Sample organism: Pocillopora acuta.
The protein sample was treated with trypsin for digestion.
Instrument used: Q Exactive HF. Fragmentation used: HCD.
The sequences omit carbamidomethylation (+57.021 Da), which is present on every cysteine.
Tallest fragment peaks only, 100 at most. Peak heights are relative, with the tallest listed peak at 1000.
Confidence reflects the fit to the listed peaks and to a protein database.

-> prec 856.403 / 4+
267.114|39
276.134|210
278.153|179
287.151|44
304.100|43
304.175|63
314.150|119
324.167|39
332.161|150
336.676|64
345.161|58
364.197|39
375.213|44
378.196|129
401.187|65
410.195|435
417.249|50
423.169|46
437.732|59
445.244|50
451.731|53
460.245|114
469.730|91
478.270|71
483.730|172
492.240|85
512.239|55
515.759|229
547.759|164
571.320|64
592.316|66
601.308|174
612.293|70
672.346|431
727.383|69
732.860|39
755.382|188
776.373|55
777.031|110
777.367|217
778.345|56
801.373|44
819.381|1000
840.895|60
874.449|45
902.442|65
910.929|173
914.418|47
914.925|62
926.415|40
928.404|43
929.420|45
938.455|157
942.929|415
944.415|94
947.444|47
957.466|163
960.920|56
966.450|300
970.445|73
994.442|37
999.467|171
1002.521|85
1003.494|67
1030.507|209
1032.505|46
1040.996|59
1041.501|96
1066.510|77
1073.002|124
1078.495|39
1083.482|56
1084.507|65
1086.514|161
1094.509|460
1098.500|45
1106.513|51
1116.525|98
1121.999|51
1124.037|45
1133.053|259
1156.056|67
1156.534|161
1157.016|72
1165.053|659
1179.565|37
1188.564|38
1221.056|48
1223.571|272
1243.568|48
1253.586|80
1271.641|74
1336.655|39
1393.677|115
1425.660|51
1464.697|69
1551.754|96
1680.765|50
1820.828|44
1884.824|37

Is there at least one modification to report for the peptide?
Yes, the peptide bears oxidation on M7 and oxidation on M15.

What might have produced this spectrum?
FRAPEAM[Oxidation]FQPSFLGM[Oxidation]ESAGIHETTYNSIMK - almost certain, 99%

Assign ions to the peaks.
276.134 is int FQ, 278.153 is y2+, 287.151 is b2-NH3+, 304.175 is b2+, 314.150 is int PSF-H2O, 332.161 is int PSF, 336.676 is b6++, 375.213 is b3+, 378.196 is y6++, 401.187 is b7-H2O++, 410.195 is b7++, 423.169 is int M[Oxidation]FQ, 445.244 is int PSFL, 478.270 is y4+, 483.730 is b8++, 547.759 is b9++, 592.316 is y5+, 601.308 is b5+, 612.293 is y10++, 672.346 is b6+, 732.860 is y13++, 755.382 is y6+, 776.373 is y14++, 777.031 is y21+++, 777.367 is y21+++ isotope, 801.373 is b7-H2O+, 819.381 is b7+, 840.895 is y15++, 910.929 is y17-CH4SO++, 914.418 is y16++, 914.925 is y16++ isotope, 938.455 is a8+, 942.929 is y17++, 957.466 is y8+, 966.450 is b8+, 999.467 is y18++, 1030.507 is b9-CH4SO+, 1066.510 is a9+, 1073.002 is y19++, 1086.514 is y9+, 1094.509 is b9+, 1116.525 is y20++, 1133.053 is y21-CH4SO++, 1156.056 is y21-H2O++, 1156.534 is y21-NH3++, 1165.053 is y21++, 1223.571 is y10+, 1336.655 is y11+, 1393.677 is y12+, 1425.660 is b12+, 1464.697 is y13+, 1551.754 is y14+, 1680.765 is y15+, 1884.824 is y17+